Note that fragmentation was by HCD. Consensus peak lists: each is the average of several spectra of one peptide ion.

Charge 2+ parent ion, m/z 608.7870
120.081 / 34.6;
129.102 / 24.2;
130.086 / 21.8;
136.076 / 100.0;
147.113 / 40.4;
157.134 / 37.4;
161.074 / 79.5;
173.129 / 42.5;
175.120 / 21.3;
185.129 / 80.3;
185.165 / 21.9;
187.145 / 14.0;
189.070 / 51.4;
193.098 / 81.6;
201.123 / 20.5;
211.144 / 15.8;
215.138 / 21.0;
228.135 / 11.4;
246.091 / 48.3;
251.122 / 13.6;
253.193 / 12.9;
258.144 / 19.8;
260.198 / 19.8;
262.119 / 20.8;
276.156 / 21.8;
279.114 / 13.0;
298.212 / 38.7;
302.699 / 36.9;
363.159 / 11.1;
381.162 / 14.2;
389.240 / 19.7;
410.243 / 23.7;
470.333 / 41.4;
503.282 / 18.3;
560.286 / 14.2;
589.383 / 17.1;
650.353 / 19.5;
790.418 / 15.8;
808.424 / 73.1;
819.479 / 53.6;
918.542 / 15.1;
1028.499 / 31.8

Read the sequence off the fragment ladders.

In neutral form, the 2+ precursor at m/z 608.7870 has a mass of 1215.559 Da.

We read the y series from the C-terminus, starting from water plus a proton (19.018):
y1 147.113: +128.095 = K
y2 276.156: +129.043 = E
y3 389.240: +113.084 = L/I
y4 503.282: +114.042 = N
y5 650.353: +147.071 = F
y7 808.424: +158.071 = a gap that could be A + S, or G + T
y9 1028.499: +220.075 = a gap that could be G + Y
From the last y ion to the intact peptide (MH+): 188.07 = a gap that could be G + M, or S + T

The b ions, taken from the N-terminus, build up from a proton (1.007):
b2 189.070: +188.063 = a gap that could be G + M, or S + T
b3 246.091: +57.021 = G

Between the cleavages of b 246.091 and y 808.424, by the precursor mass: 163.06 = Y

So far the sequence reads [188.063]GY[158.071]FNLEK, with masses in place of the unread parts. L = Leu or Ile.

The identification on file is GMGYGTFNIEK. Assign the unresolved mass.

The gap of 188.063 is GM, calculated 188.062.
The gap of 158.071 is GT, calculated 158.069.
Whole peptide: calculated 1215.559 Da, measured 1215.559.

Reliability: 99%
Fragment matches: imm F 120.08; y(1)-H2O 129.10; y(1)-NH3 130.09; imm Y 136.08; y(1) 147.11; a(2) 161.07; b(2) 189.07; int. NI 228.14; b(3) 246.09; y(2)-H2O 258.14; int. FN 262.12; y(2) 276.16; y(3) 389.24; y(4) 503.28; y(5) 650.35; y(7)-H2O 790.42; y(7) 808.42; y(9) 1028.50